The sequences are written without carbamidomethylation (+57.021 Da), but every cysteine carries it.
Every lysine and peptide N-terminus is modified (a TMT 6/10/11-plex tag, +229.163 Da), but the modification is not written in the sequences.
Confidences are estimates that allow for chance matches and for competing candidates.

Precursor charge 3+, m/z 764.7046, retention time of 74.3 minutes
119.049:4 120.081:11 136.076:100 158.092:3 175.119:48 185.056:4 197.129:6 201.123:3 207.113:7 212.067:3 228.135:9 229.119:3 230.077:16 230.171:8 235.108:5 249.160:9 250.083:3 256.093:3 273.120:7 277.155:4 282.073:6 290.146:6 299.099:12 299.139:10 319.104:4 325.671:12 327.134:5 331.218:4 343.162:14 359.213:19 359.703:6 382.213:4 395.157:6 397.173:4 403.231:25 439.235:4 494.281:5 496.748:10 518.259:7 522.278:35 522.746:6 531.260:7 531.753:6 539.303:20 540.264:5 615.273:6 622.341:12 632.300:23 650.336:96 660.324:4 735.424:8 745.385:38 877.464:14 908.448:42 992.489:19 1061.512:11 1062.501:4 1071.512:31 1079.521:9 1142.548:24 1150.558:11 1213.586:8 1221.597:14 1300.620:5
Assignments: y1 +R 175.12 | y2 +D 290.15 | y3 +L 403.23 | y4 +D 518.26 | y5 +N 632.30 | y6 +L 745.39 | y7 +Y 908.45 | y8 +Y 1071.51 | y9 +A 1142.55 | y10 +A 1213.59 | y11 +S 1300.62 | b1 +E 359.21 | b2 +Y 522.28 | b3 +Q 650.34 | b5 +LN 877.46 | b6 +D 992.49 | b7 +S 1079.52 | b8 +A 1150.56 | b9 +A 1221.60 | y1-NH3 158.09 | y2-NH3 273.12 | y5-NH3 615.27 | b7-H2O 1061.51 | b7-NH3 1062.50 | a1 331.22 | a2 494.28 | a3 622.34 | internal DL-CO 201.12 | internal AY-CO 207.11 | internal LN 228.14 | internal DL 229.12 | internal ND 230.08 | internal AY 235.11 | internal YL-CO 249.16 | internal YL 277.16 | internal YY-CO 299.14 | internal YY 327.13 | internal LND 343.16 | imm. Y 136.08 | intact tag 230.17
What it could be:
* EYQLNDSAAYYLNDLDR (prob. 0.99)
Monoisotopic mass: 2291.0909 Da
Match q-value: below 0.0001
Measured neutral mass: 2291.092 Da
Order not shown by the fragments: L4-N5

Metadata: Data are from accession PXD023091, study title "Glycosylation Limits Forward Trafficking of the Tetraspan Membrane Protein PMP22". The analysed material came from Homo sapiens. The sample was digested using trypsin. The peptide ions were fragmented by HCD.